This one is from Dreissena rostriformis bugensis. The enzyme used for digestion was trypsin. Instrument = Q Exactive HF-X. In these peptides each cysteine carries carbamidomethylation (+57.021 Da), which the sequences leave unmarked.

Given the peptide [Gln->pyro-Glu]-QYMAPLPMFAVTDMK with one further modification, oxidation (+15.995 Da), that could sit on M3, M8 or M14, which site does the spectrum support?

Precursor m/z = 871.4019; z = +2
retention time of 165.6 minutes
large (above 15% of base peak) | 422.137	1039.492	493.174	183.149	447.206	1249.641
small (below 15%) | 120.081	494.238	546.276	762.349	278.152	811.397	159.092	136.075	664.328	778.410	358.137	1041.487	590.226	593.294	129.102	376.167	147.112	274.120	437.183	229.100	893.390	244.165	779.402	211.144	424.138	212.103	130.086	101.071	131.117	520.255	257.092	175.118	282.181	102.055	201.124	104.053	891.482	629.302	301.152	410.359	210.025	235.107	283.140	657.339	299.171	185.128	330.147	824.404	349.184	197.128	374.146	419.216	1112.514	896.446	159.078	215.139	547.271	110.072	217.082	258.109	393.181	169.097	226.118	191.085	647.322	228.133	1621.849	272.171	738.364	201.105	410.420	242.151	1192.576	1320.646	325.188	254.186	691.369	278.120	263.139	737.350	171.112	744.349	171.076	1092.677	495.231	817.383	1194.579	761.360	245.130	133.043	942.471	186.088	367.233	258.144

Fits M3, not M8: b3 at 422.137, b4 at 493.174 and y9 at 1039.492. M3 accounts for b3 at 422.137, b4 at 493.174 and y9 at 1039.492, which M14 cannot do. The location is M3: [Gln->pyro-Glu]-QYM[Oxidation]APLPMFAVTDMK.

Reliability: high
Explained peaks: imm. Q (101.071); imm. M (104.053); imm. F (120.081); y1-H2O (129.102); y1-NH3 (130.086); imm. Y (136.075); y1 (147.112); internal-AP (169.097); internal-AV (171.112); internal-PL-CO (183.149); internal-PM-CO (201.105); internal-VT (201.124); internal-PL (211.144); internal-TD (217.082); internal-PM (229.100); b2-H2O (257.092); y2 (278.152); internal-APL (282.181); b3-CH4SO (358.137); internal-PMF (376.167); y3 (393.181); b3 (422.137); internal-PMFA (447.206); b4 (493.174); y9 2+ (520.255); internal-PMFAV (546.276); b5 (590.226); y5 (593.294); internal-PMFAVT (647.322); internal-PLPMFA (657.339); y6 (664.328); y7 (811.397); y9 (1039.492); y11 (1249.641)